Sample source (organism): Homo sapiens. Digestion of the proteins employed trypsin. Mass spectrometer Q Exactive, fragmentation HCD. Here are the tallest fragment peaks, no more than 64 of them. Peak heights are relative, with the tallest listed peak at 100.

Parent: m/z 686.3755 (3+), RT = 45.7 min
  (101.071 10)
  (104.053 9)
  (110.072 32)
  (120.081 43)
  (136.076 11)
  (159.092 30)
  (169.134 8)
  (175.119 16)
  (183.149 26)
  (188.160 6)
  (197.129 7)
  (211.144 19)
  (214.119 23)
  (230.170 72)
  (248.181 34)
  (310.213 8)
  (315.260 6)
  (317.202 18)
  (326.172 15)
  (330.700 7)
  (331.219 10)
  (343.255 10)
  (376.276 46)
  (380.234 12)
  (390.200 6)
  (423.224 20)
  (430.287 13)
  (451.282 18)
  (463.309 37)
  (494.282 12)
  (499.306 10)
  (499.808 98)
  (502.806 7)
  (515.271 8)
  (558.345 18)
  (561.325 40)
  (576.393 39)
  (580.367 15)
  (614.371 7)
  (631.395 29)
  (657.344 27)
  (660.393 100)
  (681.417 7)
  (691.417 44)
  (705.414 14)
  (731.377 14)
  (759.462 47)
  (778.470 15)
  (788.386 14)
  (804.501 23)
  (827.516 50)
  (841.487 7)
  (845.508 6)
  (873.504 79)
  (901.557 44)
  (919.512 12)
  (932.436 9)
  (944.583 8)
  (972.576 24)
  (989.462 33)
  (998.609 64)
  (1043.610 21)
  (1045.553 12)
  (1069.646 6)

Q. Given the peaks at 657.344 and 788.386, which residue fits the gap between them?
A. The gap is 131.042, which matches methionine (M), residue mass 131.040.

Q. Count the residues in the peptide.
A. 16 residues long.

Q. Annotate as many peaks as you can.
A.
- y1 +R, 175.119
- y5, 631.395
- y7 +PV, 827.516
- b1 +[TMT6plex]-T, 331.219
- b2 +Y, 494.282
- b3 +Y, 657.344
- b4 +M, 788.386
- b6 +SG, 932.436
- b7 +G, 989.462
- y5-NH3, 614.371
- Q immonium, 101.071
- M immonium, 104.053
- F immonium, 120.081
- Y immonium, 136.076
- tag ion, 230.170

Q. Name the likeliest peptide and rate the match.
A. [TMT6plex]-TYYMSGGLQPVPIVFR (99%)

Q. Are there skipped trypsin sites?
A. No.